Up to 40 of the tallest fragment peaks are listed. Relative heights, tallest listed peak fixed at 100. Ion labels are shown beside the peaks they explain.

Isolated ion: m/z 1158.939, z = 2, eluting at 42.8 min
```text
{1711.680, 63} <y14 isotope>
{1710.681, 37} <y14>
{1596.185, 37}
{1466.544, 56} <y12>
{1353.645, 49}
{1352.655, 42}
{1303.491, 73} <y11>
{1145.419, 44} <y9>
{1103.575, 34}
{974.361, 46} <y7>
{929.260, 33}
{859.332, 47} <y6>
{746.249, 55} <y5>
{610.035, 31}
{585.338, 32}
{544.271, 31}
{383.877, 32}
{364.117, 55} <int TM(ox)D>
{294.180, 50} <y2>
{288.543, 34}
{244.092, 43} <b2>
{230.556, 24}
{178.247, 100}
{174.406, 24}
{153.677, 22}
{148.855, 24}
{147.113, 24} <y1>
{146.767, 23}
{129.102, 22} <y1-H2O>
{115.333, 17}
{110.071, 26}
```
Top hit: NETM(ox)DPFYGTGNDIC(cys)DDFK
Reliability: 0.85
Could also be: something unlisted, 0.15
PTMs: oxidation on M4 and cysteinylation on C15 | Calculated mass: 2315.8657 Da | Matched intensity: 50% | Bond coverage: 10 of 18 | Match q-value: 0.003

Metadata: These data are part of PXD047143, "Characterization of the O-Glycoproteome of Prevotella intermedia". Organism(s): Prevotella intermedia ATCC 25611 = DSM 20706. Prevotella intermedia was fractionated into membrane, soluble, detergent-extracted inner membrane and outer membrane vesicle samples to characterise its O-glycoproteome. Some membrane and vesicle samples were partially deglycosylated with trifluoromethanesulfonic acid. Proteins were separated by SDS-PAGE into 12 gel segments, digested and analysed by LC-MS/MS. Sample conditions: strain: ATCC 25611. enzyme=trypsin. Acquisition was done on Orbitrap Fusion Lumos.